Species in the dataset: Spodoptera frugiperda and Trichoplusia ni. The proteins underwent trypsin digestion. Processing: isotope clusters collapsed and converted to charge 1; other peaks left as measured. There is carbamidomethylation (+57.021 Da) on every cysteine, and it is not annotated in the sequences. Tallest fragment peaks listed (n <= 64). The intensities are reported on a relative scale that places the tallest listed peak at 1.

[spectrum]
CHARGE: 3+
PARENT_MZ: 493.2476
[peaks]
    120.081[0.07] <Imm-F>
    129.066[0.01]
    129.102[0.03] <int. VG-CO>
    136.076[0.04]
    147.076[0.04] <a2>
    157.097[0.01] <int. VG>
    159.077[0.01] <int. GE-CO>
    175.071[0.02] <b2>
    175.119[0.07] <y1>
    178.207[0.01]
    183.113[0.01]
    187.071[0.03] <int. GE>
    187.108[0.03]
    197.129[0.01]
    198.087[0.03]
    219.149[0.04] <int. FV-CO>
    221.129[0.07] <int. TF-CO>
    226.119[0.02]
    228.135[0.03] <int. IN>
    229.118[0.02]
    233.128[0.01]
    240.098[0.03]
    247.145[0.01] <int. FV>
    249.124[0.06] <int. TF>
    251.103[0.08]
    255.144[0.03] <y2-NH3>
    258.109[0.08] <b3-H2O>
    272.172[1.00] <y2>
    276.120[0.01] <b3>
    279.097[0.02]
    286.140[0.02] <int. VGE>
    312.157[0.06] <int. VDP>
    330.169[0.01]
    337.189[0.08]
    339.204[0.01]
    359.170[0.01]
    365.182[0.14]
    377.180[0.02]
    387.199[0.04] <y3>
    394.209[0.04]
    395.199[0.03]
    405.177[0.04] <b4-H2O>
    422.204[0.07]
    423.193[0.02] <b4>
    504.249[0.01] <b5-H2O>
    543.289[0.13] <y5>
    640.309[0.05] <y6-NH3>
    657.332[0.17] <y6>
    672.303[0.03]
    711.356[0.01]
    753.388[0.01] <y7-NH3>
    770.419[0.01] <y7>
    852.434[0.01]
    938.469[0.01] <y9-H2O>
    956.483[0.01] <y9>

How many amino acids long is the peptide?
It contains 14 residues.

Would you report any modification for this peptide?
The answer is no.

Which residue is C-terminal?
That is arginine (R).

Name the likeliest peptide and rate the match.
SSTFVGEINGVDPR
How sure: 99%

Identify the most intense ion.
m/z 272.172 represents y2, namely the last 2 residues (PR), charge 1+.

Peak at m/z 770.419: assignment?
What appears at m/z 770.419 is y7, namely the last 7 residues (INGVDPR), charge 1+.

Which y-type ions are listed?
y1, y2, y3, y5, y6, y7 and y9.

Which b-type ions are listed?
b2, b3 and b4.